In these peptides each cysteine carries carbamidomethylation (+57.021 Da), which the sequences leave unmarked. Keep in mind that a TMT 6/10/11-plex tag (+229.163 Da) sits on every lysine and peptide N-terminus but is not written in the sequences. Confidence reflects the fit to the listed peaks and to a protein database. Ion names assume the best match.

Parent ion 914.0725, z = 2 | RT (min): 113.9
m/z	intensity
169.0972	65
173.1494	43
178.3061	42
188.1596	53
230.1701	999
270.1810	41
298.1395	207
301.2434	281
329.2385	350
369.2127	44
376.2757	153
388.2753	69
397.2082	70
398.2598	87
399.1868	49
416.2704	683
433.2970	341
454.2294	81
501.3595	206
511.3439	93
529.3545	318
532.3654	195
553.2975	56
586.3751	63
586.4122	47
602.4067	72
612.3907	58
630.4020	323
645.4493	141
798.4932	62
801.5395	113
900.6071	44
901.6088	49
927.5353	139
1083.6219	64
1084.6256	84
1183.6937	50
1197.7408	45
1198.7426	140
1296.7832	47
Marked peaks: y1 at 376.2757; y2 at 433.2970; y3 at 532.3654; y4 at 645.4493; y6 at 801.5395; y7 at 900.6071; y10 at 1197.7408; b1 at 329.2385; b2 at 416.2704; b3 at 529.3545; b4 at 630.4020; b6 at 798.4932; b7 at 927.5353; b9 at 1083.6219; b2-H2O at 398.2598; b3-H2O at 511.3439; b4-H2O at 612.3907; a1 at 301.2434; a2 at 388.2753; a3 at 501.3595; a4 at 602.4067; int(PA) at 169.0972; int(GVL) at 270.1810; int(PAE) at 298.1395; int(PAEV) at 397.2082; int(TPAE) at 399.1868; int(PAEVG) at 454.2294; int(PAEVGV) at 553.2975; whole tag at 230.1701; y7 isotope at 901.6088; b9 isotope at 1084.6256
Ranking:
  VSITPAEVGVLVGK	very strong
Modified residues: only the fixed ones
Molecular formula: C78[13C]8H149N17[15N]2O23
Precursor mass error: +1.2 ppm
Matched intensity: 91%
Source protein: Profilin-1 (Pfn1, P62962)
Residues: 41-54
Organism: Mus musculus

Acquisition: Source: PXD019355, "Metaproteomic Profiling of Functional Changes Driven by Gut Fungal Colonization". Origin (species): Mus musculus. Gnotobiotic mice were colonized with a bacterial consortium, a fungal consortium, both, or kept germ-free to study how gut fungi change the host proteome. Jejunal tissue was analysed with TMT 6-plex labelling, with several samples mixed in each run. Sample conditions: material: jejunal tissue. Proteolysis: trypsin. Note that the data were acquired on Orbitrap Fusion Lumos with HCD fragmentation.